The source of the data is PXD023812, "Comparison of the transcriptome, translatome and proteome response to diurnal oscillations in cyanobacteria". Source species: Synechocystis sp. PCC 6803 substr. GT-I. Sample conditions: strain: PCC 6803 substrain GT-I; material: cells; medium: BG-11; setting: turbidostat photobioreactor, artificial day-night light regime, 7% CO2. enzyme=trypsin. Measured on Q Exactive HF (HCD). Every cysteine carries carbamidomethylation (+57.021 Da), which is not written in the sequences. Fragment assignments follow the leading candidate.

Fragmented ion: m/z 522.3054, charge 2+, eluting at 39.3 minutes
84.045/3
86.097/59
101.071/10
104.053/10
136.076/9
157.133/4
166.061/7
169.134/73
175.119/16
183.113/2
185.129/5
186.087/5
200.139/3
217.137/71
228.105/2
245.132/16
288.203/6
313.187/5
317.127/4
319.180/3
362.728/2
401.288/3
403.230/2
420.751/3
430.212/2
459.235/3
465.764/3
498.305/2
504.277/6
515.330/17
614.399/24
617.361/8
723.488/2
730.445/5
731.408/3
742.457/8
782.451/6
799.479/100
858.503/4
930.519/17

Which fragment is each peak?
84.045 → Imm-Q-NH3
86.097 → Imm-L/I
101.071 → Imm-Q
104.053 → Imm-M
175.119 → y1+
186.087 → int GQ
217.137 → a2+
245.132 → b2+
288.203 → y2+
317.127 → int MGQ
401.288 → y3+
430.212 → b4+
465.764 → y8++
498.305 → y4-NH3+
515.330 → y4+
614.399 → y5+
742.457 → y6+
782.451 → y7-NH3+
799.479 → y7+
930.519 → y8+

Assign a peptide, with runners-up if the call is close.
LMGQVNLIR (0.99)
Probably co-isolated: LAQLLTVER, charge 2, m/z 521.82; its peaks: b2+ 185.129, b3+ 313.187, y3+ 403.230, y4+ 504.277, y5+ 617.361, y6+ 730.445, y7+ 858.503